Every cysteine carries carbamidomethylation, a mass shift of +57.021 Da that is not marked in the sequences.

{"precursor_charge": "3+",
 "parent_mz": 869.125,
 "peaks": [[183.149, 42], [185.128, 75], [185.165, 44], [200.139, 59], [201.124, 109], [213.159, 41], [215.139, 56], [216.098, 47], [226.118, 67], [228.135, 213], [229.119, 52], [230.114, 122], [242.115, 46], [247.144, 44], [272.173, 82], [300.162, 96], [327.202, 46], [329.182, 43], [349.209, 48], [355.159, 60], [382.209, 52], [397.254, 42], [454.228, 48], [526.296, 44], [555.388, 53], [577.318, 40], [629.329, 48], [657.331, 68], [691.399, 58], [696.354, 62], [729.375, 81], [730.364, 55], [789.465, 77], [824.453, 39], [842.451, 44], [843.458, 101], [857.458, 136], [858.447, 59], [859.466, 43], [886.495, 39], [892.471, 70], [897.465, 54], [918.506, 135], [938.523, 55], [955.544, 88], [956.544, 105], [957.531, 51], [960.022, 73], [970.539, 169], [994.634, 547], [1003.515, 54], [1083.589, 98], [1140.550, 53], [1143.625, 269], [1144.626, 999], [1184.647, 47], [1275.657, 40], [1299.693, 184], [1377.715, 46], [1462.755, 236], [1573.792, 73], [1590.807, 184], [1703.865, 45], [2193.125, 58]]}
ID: GGIVTATSGSALQYDTLISLMEHLK (99%)
Chemical formula: C114H189N29O38S; Monoisotopic mass: 2604.3469 Da; Share of listed intensity explained: 28%; Protein match: E3 ubiquitin-protein ligase UBR4 isoform X1 (ubr4, A0AC58IL79); Protein positions: 3321-3345; Taxon: Danio rerio; Order not shown by the fragments: G1-I3, T5-T7, S8-L12, T16-L17, S19-L20, H23-K25
Peaks accounted for: a3 (200.14), int. GSA (216.10), b3 (228.14), b4 (327.20), int. GSAL (329.18), y3 (397.25), y4 (526.30), y5 (657.33), y14-H2O^2 (843.46), y7 (857.46), y8 (970.54), y18^2 (1003.52), y10 (1184.65), y11 (1299.69), y12 (1462.76), y13-NH3 (1573.79), y13 (1590.81)

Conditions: The biological material was derived from Danio rerio. Sample details: material: regenerating mandible tissue. Peptides were generated by digestion with trypsin. Run on Q Exactive HF. Note that fragments of known charge are reported as if singly charged.